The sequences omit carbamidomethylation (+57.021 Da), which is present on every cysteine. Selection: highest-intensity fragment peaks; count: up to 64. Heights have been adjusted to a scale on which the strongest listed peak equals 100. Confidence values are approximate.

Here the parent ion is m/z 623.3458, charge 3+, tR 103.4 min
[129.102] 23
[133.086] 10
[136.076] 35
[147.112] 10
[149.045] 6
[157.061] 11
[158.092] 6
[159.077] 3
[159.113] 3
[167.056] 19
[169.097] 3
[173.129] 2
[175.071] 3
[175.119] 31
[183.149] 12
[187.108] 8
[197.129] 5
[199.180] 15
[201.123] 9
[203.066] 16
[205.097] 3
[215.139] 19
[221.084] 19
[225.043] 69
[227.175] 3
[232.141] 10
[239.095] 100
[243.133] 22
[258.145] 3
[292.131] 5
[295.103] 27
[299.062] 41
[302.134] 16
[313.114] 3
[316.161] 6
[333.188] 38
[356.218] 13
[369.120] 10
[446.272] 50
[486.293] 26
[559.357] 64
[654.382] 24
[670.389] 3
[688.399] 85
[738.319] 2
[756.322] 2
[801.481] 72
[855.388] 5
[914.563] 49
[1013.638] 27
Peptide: SDVYSFGVVLLELITGR (confidence 0.45) or SDVYSFGVVLLELLTGR (confidence 0.45)
Mass alone cannot separate the I and L versions.
Neutral mass: 1867.016 Da
Annotation (top candidate):
immonium Y: 136.076
y1-NH3: 158.092
internal TG: 159.077
a2: 175.071
y1: 175.119
internal IT-H2O: 197.129
internal LL-CO: 199.180
b2: 203.066
internal FG: 205.097
internal IT: 215.139
internal LL: 227.175
y2: 232.141
internal LE: 243.133
internal SFG: 292.131
b3: 302.134
y3-NH3: 316.161
y3: 333.188
internal LLE: 356.218
y4: 446.272
y5: 559.357
y6-H2O: 670.389
y6: 688.399
b7-H2O: 738.319
b7: 756.322
y7: 801.481
b8: 855.388
y8: 914.563
y9: 1013.638

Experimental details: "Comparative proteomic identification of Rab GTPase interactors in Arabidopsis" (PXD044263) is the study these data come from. The sample is from Arabidopsis thaliana. Recorded for this sample: strain: Col-0; material: roots; treatment: naphthyl acetic acid; dose: 5 µM; time: 3 days after treatment (17 days growth); medium: 0.3x Murashige and Skoog, 1% sucrose, liquid; extract: anti-GFP co-immunoprecipitation of crosslinked microsomes. Protease used: trypsin. The instrument in this experiment was Q Exactive.